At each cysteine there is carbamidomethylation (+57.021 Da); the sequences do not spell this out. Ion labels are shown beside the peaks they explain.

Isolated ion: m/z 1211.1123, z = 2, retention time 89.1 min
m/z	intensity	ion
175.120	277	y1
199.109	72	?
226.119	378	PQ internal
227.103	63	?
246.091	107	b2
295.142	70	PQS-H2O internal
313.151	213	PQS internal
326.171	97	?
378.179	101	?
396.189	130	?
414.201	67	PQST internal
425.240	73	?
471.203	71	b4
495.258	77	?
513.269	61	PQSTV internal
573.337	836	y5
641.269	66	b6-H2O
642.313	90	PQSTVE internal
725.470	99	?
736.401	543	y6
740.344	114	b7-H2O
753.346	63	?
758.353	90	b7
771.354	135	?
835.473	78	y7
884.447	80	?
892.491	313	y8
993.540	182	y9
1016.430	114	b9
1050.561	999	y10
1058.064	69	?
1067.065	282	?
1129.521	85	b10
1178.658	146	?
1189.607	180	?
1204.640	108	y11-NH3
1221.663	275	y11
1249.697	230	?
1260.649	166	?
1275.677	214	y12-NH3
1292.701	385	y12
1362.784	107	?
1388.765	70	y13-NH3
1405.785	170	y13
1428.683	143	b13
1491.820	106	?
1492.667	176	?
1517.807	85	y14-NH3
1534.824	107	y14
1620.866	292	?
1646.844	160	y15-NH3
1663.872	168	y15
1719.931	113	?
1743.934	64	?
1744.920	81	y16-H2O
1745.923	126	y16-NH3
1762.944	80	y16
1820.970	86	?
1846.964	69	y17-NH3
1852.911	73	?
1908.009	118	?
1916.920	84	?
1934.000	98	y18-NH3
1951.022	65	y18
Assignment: MNPQSTVEEIAK[Carbamyl]GTGVYPSTIR - 90%
Explained intensity: 69%
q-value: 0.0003
Observed mass: 2420.210 Da
Order not fixed by the main ion series: M1-N2, P3-Q4, S5-T6, P18-I21

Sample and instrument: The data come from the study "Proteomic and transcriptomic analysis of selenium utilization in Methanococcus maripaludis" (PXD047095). The material is from Methanococcus maripaludis. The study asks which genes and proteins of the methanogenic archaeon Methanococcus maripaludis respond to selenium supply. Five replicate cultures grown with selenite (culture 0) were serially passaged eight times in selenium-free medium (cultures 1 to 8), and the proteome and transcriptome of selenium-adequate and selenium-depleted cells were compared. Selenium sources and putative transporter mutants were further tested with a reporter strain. Peptides were generated by digestion with trypsin. These are HCD spectra acquired on Q Exactive.